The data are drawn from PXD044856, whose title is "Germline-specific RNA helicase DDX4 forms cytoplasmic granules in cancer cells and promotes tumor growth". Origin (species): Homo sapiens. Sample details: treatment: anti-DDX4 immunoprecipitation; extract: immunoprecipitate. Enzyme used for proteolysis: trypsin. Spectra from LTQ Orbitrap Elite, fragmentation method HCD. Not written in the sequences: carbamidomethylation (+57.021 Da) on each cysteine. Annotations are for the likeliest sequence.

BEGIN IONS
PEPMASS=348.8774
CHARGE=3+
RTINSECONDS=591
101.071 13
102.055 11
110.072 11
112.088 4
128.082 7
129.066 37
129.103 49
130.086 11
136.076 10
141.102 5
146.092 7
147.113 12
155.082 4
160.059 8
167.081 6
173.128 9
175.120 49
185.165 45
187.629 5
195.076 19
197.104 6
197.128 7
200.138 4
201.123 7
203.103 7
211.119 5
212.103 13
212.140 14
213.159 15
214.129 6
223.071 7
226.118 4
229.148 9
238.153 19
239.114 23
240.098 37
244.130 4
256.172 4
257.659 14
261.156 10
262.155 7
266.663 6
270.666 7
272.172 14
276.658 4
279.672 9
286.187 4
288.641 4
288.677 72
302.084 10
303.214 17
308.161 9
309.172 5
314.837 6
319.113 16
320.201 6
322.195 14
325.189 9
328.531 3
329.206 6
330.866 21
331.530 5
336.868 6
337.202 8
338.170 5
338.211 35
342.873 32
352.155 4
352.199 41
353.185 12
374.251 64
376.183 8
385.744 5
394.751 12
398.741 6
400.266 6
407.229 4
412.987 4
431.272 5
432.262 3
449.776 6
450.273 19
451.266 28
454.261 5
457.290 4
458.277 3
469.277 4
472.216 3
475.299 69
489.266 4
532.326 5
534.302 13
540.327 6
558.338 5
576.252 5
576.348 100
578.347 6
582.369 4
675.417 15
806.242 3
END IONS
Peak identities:
mz,ion
175.120,y(1) +R
303.214,y(2) +K
374.251,y(3) +A
187.629,y(3)++
475.299,y(4) +T
238.153,y(4)++
576.348,y(5) +T
288.677,y(5)++
675.417,y(6) +V
338.211,y(6)++
394.751,y(7)++ +L
469.277,b(4)
286.187,y(2)-NH3
457.290,y(4)-H2O
458.277,y(4)-NH3
229.148,y(4)-H2O++
558.338,y(5)-H2O
279.672,y(5)-H2O++
329.206,y(6)-H2O++
385.744,y(7)-H2O++
449.776,y(8)-H2O++
450.273,y(8)-NH3++
239.114,b(2)-H2O
240.098,b(2)-NH3
352.199,b(3)-H2O
353.185,b(3)-NH3
451.266,b(4)-H2O
101.071,a(1)
342.873,precursor-H2O+++
173.128,int(VT-CO)
185.165,int(LV-CO)
200.138,int(AK)
201.123,int(VT)
203.103,int(TT)
213.159,int(LV)
112.088,Imm-R-NH3
Best candidate: QQLVTTAKR, very high, 99%
Modified residues: none
Calculated mass: 1043.6087 Da
Error: +1.6 ppm
Intensity explained: 60%
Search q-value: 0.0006
Source protein: Probable helicase with zinc finger domain (HELZ, P42694)
Residues: 397-405
Species: Homo sapiens